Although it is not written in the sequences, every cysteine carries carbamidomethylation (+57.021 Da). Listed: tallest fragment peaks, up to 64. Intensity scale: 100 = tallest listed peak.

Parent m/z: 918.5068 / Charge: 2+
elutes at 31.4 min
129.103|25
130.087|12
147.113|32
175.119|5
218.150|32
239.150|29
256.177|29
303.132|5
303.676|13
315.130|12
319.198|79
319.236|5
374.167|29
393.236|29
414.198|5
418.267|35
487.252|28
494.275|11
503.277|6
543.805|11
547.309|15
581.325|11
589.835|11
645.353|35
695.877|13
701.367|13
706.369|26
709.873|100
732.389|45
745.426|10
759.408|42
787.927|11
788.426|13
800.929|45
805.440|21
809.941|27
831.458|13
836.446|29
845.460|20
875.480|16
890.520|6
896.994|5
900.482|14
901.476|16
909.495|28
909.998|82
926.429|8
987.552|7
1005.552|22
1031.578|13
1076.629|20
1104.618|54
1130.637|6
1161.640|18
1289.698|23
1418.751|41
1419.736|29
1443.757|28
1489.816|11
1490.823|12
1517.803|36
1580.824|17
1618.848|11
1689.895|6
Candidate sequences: {"VRHPSEVLSVGQEVTAK": 0.99}
Modified residues: none
Molecular formula: C79H134N24O26
Theoretical neutral mass: 1834.9901 Da
Share of listed intensity explained: 79%
Neutral mass: 1834.999 Da
Order not shown by the fragments: V1-R2, P4-E6, L8-S9
Explained peaks: 147.113 (y(1)); 218.150 (y(2)); 319.198 (y(3)); 418.267 (y(4)); 547.309 (y(5)); 732.389 (y(7)); 831.458 (y(8)); 1031.578 (y(10)); 1130.637 (y(11)); 1580.824 (y(15)); 256.177 (b(2)); 393.236 (b(3)); 706.369 (b(6)); 805.440 (b(7)); 1005.552 (b(9)); 503.277 (b(9)++); 1104.618 (b(10)); 1161.640 (b(11)); 581.325 (b(11)++); 1289.698 (b(12)); 645.353 (b(12)++); 1418.751 (b(13)); 709.873 (b(13)++); 1517.803 (b(14)); 759.408 (b(14)++); 1618.848 (b(15)); 1689.895 (b(16)); 129.103 (y(1)-H2O); 130.087 (y(1)-NH3); 900.482 (y(9)-H2O); 239.150 (b(2)-NH3); 494.275 (b(9)-H2O++); 543.805 (b(10)-H2O++); 701.367 (b(13)-NH3++); 800.929 (b(15)-H2O++); 836.446 (b(16)-H2O++); 1076.629 (a(10)); 1489.816 (a(14)); 909.495 (precursor-H2O++); 909.998 (precursor-NH3++); 315.130 (GQE internal); 414.198 (VGQE internal); 1490.823 (a(14) isotope)

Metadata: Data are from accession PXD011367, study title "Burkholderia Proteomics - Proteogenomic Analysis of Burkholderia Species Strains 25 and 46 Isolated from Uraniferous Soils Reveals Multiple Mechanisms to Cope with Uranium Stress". The sample material stems from Burkholderia sp. H5.7(2011). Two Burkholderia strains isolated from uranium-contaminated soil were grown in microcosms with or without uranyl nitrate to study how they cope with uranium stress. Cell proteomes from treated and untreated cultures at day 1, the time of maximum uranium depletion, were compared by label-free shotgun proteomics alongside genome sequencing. Experimental condition: strain: SRS-46; genome: SAMN08567954; material: cells; treatment: untreated (no uranium); dose: 0 µM uranium; time: 1 day; medium: 4 M medium with 0.04% yeast extract. Digest: trypsin. The mass spectrometer was Q Exactive.